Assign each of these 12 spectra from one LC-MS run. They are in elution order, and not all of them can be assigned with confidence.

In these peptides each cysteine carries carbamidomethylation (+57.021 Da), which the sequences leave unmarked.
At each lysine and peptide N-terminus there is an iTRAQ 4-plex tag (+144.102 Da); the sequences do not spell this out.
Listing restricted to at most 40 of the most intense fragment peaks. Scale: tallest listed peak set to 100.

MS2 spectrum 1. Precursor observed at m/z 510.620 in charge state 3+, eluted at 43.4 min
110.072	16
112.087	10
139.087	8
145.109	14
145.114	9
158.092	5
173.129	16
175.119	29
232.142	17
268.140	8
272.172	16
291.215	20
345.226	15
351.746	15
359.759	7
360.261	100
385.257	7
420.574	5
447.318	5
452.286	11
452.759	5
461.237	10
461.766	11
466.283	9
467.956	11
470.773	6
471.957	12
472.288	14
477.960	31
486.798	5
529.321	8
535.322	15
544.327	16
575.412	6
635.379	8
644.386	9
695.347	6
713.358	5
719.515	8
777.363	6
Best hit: SLPSS[Phospho]DKRK
Posterior probability: 0.90
Other candidates: SLPS[Phospho]SDKRK (0.10)
These differ only in where the modification sits.
Calculated mass: 1528.8340 Da; Order not fixed by the main ion series: P3-D6
Annotated peaks, taking the likeliest candidate: y1 = 291.215 | y2 = 447.318 | y3 = 719.515 | y3++ = 360.261 | b1 = 232.142 | b2 = 345.226 | y3-NH3++ = 351.746 | y5-H3PO4++ = 452.286 | y7-H3PO4++ = 544.327 | b6-H3PO4 = 713.358 | parent-H3PO4+++ = 477.960 | Imm-R-NH3 = 112.087 | whole tag = 145.109

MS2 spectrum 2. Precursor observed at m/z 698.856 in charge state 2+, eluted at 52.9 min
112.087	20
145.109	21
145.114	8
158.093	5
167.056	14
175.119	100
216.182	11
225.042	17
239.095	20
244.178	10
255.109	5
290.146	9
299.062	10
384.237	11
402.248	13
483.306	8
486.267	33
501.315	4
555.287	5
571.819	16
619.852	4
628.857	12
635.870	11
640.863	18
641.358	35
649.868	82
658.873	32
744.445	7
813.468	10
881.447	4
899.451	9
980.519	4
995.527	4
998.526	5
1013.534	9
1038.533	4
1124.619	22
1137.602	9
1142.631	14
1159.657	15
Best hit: VASVSRS[Phospho]PVDR
Posterior probability: 0.98
Calculated mass: 1395.6993 Da; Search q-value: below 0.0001; Order not fixed by the main ion series: A2-S3, S5-R6, P8-V9
Annotated peaks: y1 = 175.119 | y2 = 290.146 | y4 = 486.267 | b1 = 244.178 | b3 = 402.248 | b4 = 501.315 | b6 = 744.445 | y1-NH3 = 158.093 | y5-H3PO4 = 555.287 | b3-H2O = 384.237 | b4-H2O = 483.306 | b7-H3PO4 = 813.468 | b10-H3PO4 = 1124.619 | a1 = 216.182 | parent-H3PO4++ = 649.868 | Imm-R-NH3 = 112.087 | whole tag = 145.109

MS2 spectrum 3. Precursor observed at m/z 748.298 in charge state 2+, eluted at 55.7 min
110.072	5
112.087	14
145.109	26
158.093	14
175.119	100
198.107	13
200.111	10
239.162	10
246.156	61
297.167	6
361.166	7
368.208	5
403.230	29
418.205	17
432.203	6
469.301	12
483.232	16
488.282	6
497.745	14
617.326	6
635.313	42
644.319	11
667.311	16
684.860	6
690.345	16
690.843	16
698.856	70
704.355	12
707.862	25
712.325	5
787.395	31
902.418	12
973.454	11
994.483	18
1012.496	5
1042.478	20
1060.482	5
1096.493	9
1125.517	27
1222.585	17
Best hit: M[Oxidation]S[Phospho]ADM[Oxidation]SEIEAR
Posterior probability: 0.99
Calculated mass: 1494.5853 Da; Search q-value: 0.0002; Order not fixed by the main ion series: M1-M5, I8-E9
Annotated peaks: y1 = 175.119 | y2 = 246.156 | y4 = 488.282 | y5 = 617.326 | y6 = 704.355 | y1-NH3 = 158.093 | y7-CH4SO = 787.395 | y8-CH4SO = 902.418 | y9-CH4SO = 973.454 | b2-H3PO4 = 361.166 | b3-H3PO4 = 432.203 | Imm-R-NH3 = 112.087 | whole tag = 145.109

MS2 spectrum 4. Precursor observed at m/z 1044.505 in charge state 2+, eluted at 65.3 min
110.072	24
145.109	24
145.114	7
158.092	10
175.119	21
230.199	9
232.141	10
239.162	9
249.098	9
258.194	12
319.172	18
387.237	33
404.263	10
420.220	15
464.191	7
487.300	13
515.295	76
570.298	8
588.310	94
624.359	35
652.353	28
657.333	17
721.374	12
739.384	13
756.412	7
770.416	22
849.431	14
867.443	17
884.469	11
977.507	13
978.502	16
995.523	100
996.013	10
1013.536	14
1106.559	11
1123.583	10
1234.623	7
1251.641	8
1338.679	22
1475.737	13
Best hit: LEQHSQQPQLS[Phospho]PATSGR
Posterior probability: 0.99
Calculated mass: 2086.9919 Da; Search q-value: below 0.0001; Order not fixed by the main ion series: Q7-S11, P12-A13
Annotated peaks: y1 = 175.119 | y2 = 232.141 | y3 = 319.172 | y4 = 420.220 | y6 = 588.310 | b1 = 258.194 | b2 = 387.237 | b3 = 515.295 | b4 = 652.353 | b5 = 739.384 | b6 = 867.443 | y1-NH3 = 158.092 | y6-H2O = 570.298 | y7-H3PO4 = 657.333 | y8-H3PO4 = 770.416 | y11-H3PO4 = 1123.583 | y12-H3PO4 = 1251.641 | y13-H3PO4 = 1338.679 | y14-H3PO4 = 1475.737 | b5-H2O = 721.374 | b6-H2O = 849.431 | a1 = 230.199 | a3 = 487.300 | a4 = 624.359 | parent-H3PO4++ = 995.523 | Imm-H = 110.072 | whole tag = 145.109

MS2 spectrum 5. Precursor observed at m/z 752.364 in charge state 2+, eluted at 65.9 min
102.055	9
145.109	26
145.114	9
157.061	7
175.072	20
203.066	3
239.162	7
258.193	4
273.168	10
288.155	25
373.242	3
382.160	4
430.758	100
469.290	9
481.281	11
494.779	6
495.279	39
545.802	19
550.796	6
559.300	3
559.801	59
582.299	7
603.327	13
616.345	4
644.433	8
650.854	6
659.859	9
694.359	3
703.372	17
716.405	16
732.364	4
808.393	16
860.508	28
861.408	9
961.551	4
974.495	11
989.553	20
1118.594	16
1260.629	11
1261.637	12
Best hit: LNKTDEEIS[Phospho]S
Posterior probability: 0.85
Other candidates: LNKTDEEISS[Phospho] (0.15)
These differ only in where the modification sits.
Calculated mass: 1502.7109 Da; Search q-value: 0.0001; Order not fixed by the main ion series: N2-K3, T4-D5, S9-S10
Annotated peaks, taking the likeliest candidate: b1 = 258.193 | b3 = 644.433 | b5 = 860.508 | b5++ = 430.758 | b6 = 989.553 | b6++ = 495.279 | b7 = 1118.594 | b7++ = 559.801 | b8++ = 616.345 | y2-H3PO4 = 175.072 | y3-H3PO4 = 288.155 | b7-H2O++ = 550.796 | b9-H3PO4++ = 650.854 | a6 = 961.551 | parent-H3PO4++ = 703.372 | Imm-E = 102.055 | whole tag = 145.109

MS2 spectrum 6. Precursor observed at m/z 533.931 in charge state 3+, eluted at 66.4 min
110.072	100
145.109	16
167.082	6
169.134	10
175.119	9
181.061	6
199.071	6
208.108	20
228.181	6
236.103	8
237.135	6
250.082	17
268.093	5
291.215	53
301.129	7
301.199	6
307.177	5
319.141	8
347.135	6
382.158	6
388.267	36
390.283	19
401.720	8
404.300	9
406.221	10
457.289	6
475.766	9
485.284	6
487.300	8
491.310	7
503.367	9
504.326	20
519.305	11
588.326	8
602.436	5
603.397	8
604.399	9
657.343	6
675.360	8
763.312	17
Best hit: FNLSSHSQS[Phospho]PK
Posterior probability: 0.75
Other candidates: FNLS[Phospho]SHSQSPK (0.10); FNLSSHS[Phospho]QSPK (0.10); FNLSS[Phospho]HSQSPK (0.05)
These differ only in where the modification sits.
Annotated peaks, taking the likeliest candidate: y1 = 291.215 | y2 = 388.267 | b2 = 406.221 | b3 = 519.305 | y3-H3PO4 = 457.289 | b4-H2O = 588.326 | b5-H2O = 675.360 | a3 = 491.310 | Imm-H = 110.072 | whole tag = 145.109

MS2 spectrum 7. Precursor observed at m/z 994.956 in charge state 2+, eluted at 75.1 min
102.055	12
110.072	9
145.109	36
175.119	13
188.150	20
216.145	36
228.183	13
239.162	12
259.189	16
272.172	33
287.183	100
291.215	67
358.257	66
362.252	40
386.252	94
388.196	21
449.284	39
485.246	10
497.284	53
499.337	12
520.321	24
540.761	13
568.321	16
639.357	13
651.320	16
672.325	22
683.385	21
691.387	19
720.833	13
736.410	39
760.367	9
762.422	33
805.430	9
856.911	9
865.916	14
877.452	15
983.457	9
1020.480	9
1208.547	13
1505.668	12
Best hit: AAVLS[Phospho]DSEDDAGNASAK
Posterior probability: 0.99
Calculated mass: 1987.8979 Da; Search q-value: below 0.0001; Order not fixed by the main ion series: S5-D6, S7-D9, G12-N13
Annotated peaks: y1 = 291.215 | y2 = 362.252 | y3 = 449.284 | y4 = 520.321 | y6 = 691.387 | y7 = 762.422 | y8 = 877.452 | y11 = 1208.547 | b1 = 216.145 | b2 = 287.183 | b3 = 386.252 | b4 = 499.337 | b6-H3PO4 = 683.385 | a1 = 188.150 | a2 = 259.189 | a3 = 358.257 | Imm-E = 102.055 | whole tag = 145.109

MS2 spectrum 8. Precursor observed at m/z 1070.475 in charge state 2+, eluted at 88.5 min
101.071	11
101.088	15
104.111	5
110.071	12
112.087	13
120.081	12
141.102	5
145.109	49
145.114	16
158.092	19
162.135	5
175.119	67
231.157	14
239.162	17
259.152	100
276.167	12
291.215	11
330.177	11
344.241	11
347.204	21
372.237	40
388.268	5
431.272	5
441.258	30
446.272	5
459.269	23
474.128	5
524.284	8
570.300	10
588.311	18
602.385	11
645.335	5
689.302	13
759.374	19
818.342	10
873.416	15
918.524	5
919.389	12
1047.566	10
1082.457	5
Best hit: NLSEGNNANYTEY[Phospho]VATR
Posterior probability: 0.98
Calculated mass: 2138.9392 Da; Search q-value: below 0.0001; Order not fixed by the main ion series: A8-N9
Annotated peaks: y1 = 175.119 | y2 = 276.167 | y3 = 347.204 | y4 = 446.272 | y5 = 689.302 | y6 = 818.342 | y7 = 919.389 | y8 = 1082.457 | b1 = 259.152 | b2 = 372.237 | b3 = 459.269 | b4 = 588.311 | b5 = 645.335 | b6 = 759.374 | b7 = 873.416 | y1-NH3 = 158.092 | y3-NH3 = 330.177 | b3-H2O = 441.258 | b4-H2O = 570.300 | a1 = 231.157 | a2 = 344.241 | a3 = 431.272 | internal TEY[Phospho] = 474.128 | Imm-R-NH3 = 112.087 | whole tag = 145.109

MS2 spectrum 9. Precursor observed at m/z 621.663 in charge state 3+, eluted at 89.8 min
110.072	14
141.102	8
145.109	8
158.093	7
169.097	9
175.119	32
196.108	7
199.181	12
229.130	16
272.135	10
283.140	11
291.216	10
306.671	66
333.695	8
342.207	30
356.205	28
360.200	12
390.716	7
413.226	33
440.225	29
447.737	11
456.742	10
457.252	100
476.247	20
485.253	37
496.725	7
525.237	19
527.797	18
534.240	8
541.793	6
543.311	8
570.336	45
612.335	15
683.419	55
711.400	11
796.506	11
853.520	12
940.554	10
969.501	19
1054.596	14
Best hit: RQNS[Phospho]VNSGILLPANR
Posterior probability: 0.99
Calculated mass: 1861.9645 Da; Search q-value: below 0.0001; Order not fixed by the main ion series: R1-N3, S4-V5, A13-N14
Annotated peaks: y1 = 175.119 | y3 = 360.200 | y4 = 457.252 | y4++ = 229.130 | y5 = 570.336 | y6 = 683.419 | y6++ = 342.207 | y7 = 796.506 | y8 = 853.520 | y9 = 940.554 | y10 = 1054.596 | y10++ = 527.797 | b3 = 543.311 | b8++ = 534.240 | y1-NH3 = 158.093 | y2-NH3 = 272.135 | y4-NH3 = 440.225 | y6-NH3++ = 333.695 | b4-H3PO4 = 612.335 | b4-H3PO4++ = 306.671 | b5-H3PO4 = 711.400 | b5-H3PO4++ = 356.205 | b6-H3PO4++ = 413.226 | b7-H3PO4++ = 456.742 | b7-H2O++ = 496.725 | b8-H3PO4 = 969.501 | b8-H3PO4++ = 485.253 | b8-H2O++ = 525.237 | b9-H3PO4++ = 541.793 | internal PA-CO = 141.102 | internal PA = 169.097 | internal PAN = 283.140 | whole tag = 145.109

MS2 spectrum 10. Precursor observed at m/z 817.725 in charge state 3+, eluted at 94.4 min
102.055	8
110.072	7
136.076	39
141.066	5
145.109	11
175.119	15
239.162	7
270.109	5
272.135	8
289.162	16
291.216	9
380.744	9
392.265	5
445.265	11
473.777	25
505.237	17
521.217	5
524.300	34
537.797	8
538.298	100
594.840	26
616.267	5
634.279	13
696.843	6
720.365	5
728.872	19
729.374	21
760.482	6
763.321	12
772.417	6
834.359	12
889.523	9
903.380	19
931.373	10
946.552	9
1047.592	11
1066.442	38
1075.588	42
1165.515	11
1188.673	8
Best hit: LKTEEGEIVYS[Phospho]AEESENR
Posterior probability: 0.99
Calculated mass: 2450.1458 Da; Order not fixed by the main ion series: L1-E4, V9-S11, S15-E16
Annotated peaks: y1 = 175.119 | y2 = 289.162 | y4 = 505.237 | y5 = 634.279 | y6 = 763.321 | y7 = 834.359 | b4 = 760.482 | b4++ = 380.744 | b5 = 889.523 | b5++ = 445.265 | b6 = 946.552 | b6++ = 473.777 | b7 = 1075.588 | b7++ = 538.298 | b8 = 1188.673 | b8++ = 594.840 | y2-NH3 = 272.135 | y5-H2O = 616.267 | y8-H3PO4 = 903.380 | y9-H3PO4 = 1066.442 | y10-H3PO4 = 1165.515 | a7 = 1047.592 | Imm-E = 102.055 | Imm-Y = 136.076 | whole tag = 145.109

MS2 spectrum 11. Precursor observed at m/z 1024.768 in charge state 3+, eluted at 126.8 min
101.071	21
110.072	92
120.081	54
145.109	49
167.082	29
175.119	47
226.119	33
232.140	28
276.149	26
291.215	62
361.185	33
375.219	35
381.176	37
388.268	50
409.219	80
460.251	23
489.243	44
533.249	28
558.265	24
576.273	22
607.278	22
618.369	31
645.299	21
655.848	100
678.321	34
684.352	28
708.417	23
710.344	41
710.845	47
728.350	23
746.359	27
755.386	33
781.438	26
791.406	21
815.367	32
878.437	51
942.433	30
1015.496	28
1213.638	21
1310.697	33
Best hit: SEQSS[Phospho]M[Oxidation]SIEFGQESPEHSLAM[Oxidation]DFSR
Posterior probability: 0.55
Other candidates: SEQSSM[Oxidation]S[Phospho]IEFGQESPEHSLAM[Oxidation]DFSR (0.25); SEQSSM[Oxidation]SIEFGQES[Phospho]PEHSLAM[Oxidation]DFSR (0.05); another sequence or form (0.15)
These differ only in where the modification sits.
Annotated peaks, taking the likeliest candidate: y1 = 175.119 | y3 = 409.219 | y8 = 942.433 | b1 = 232.140 | b2 = 361.185 | b3 = 489.243 | b4 = 576.273 | y6-CH4SO = 678.321 | y7-CH4SO = 791.406 | y8-CH4SO = 878.437 | y9-CH4SO = 1015.496 | b4-H2O = 558.265 | b5-H3PO4 = 645.299 | Imm-Q = 101.071 | Imm-H = 110.072 | Imm-F = 120.081 | whole tag = 145.109

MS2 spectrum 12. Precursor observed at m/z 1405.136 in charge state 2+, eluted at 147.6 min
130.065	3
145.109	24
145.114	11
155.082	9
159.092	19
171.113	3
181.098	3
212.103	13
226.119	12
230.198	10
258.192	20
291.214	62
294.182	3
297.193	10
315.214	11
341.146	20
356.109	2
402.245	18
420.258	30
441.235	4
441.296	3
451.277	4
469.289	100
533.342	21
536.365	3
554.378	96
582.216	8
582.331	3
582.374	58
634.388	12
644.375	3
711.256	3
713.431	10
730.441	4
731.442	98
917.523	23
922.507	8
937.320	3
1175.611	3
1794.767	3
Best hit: LGPGLPQDGS[Phospho]DEEDEEWPTLEK
Posterior probability: 0.99
Calculated mass: 2808.2623 Da; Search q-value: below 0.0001; Order not fixed by the main ion series: P3-G4, P6-D8, G9-D14
Annotated peaks: y1 = 291.214 | y2 = 420.258 | y3 = 533.342 | y4 = 634.388 | y5 = 731.442 | y6 = 917.523 | y8 = 1175.611 | b1 = 258.192 | b2 = 315.214 | b4 = 469.289 | b5 = 582.374 | b8 = 922.507 | y2-H2O = 402.245 | y5-H2O = 713.431 | b4-H2O = 451.277 | b16-H3PO4 = 1794.767 | a1 = 230.198 | a4 = 441.296 | a5 = 554.378 | internal GP = 155.082 | internal GL = 171.113 | internal GPG = 212.103 | internal PQ = 226.119 | internal PQD = 341.146 | internal PTLE = 441.235 | Imm-W = 159.092 | whole tag = 145.109

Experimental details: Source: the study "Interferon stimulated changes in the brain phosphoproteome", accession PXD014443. Species sampled: Mus musculus. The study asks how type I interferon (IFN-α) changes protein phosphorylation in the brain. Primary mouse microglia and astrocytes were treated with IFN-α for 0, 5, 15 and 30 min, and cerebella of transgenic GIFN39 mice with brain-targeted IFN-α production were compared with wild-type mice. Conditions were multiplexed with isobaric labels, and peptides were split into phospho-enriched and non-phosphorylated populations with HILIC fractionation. Recorded for this sample: material: primary astrocytes; extract: singly phosphorylated peptides; fraction: 2. Protein cleavage by trypsin. For these measurements the instrument was Q Exactive.